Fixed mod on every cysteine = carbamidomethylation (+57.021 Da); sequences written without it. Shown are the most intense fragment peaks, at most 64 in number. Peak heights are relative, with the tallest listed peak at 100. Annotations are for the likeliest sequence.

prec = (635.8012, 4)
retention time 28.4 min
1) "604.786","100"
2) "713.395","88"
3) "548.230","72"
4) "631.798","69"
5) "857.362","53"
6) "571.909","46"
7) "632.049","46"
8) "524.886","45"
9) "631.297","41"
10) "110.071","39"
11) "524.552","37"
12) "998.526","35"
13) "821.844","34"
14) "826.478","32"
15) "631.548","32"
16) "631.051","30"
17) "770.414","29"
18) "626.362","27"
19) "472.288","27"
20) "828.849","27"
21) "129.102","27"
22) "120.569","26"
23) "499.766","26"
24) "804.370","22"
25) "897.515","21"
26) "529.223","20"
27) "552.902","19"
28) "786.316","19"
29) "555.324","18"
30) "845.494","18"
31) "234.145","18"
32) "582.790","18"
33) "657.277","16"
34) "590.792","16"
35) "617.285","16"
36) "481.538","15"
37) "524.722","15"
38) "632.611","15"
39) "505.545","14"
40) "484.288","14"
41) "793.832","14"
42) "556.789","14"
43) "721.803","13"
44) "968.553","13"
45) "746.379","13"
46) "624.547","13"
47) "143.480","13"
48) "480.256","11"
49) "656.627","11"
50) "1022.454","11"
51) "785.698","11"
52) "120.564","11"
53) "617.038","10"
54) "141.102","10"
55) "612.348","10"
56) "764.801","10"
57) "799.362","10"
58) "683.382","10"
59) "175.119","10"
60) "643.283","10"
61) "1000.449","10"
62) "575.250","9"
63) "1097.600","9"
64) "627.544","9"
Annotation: no assignments
Top hit: unidentified

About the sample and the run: In terms of species, the sample is from Caenorhabditis elegans. Digested with trypsin. What were the spectra measured on? Orbitrap Ascend.